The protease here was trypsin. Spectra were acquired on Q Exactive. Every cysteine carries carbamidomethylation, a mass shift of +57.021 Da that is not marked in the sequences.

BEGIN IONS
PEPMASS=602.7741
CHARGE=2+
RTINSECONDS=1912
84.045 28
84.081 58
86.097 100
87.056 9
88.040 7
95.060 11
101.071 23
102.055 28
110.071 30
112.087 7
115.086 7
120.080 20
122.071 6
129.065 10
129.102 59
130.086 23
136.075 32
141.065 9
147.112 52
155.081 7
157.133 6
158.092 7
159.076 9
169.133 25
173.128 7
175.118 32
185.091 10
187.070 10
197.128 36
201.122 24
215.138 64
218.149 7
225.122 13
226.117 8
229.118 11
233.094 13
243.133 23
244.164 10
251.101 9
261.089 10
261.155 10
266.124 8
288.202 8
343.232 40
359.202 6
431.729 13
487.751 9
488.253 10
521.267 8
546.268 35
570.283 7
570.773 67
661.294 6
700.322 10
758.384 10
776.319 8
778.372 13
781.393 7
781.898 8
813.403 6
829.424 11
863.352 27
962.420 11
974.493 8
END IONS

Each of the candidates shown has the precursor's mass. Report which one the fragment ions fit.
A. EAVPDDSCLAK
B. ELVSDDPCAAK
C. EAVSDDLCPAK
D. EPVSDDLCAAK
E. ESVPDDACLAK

B, that is, ELVSDDPCAAK.

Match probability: 90%
Assignments: 84.045 (imm(E-H2O)), 84.081 (imm(K-NH3)), 86.097 (imm(L/I)), 88.040 (imm(D)), 102.055 (a1), 129.102 (y1-H2O), 130.086 (y1-NH3), 147.112 (y1), 201.122 (y2-NH3), 215.138 (a2), 218.149 (y2), 225.122 (b2-H2O), 243.133 (b2), 546.268 (y5), 661.294 (y6), 776.319 (y7), 863.352 (y8), 962.420 (y9)